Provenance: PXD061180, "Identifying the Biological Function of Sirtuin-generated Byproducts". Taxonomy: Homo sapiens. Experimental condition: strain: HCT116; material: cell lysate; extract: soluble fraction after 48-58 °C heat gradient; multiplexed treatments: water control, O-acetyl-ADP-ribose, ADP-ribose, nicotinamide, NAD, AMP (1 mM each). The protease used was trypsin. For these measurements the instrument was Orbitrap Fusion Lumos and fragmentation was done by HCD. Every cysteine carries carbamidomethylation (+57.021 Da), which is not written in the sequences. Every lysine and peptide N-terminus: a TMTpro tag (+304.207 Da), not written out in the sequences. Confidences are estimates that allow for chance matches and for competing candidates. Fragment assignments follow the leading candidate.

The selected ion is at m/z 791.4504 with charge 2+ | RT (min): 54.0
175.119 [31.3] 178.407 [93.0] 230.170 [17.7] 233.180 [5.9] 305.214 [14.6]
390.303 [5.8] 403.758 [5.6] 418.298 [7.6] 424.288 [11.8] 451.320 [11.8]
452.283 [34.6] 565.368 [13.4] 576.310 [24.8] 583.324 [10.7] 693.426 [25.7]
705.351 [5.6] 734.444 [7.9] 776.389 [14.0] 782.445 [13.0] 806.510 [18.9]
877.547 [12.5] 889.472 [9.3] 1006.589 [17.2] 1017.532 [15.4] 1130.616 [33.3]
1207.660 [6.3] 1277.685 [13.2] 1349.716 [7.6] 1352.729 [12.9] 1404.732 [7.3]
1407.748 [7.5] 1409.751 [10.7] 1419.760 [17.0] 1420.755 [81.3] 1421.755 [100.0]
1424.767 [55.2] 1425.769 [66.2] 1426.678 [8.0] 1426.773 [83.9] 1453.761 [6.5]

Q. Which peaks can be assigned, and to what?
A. 175.12 -> y(1) | 576.31 -> y(5) | 705.35 -> y(6) | 776.39 -> y(7) | 889.47 -> y(8) | 1017.53 -> y(9) | 1130.62 -> y(10) | 452.28 -> b(1) | 565.37 -> b(2) | 693.43 -> b(3) | 806.51 -> b(4) | 877.55 -> b(5) | 1006.59 -> b(6) | 1207.66 -> b(8) | 424.29 -> a(1) | 782.45 -> precursor-18(2+) | 305.21 -> cleaved tag

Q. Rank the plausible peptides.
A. {"FLQLAESNTVR": "99%"}

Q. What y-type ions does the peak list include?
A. y1, y5, y6, y7, y8, y9 and y10.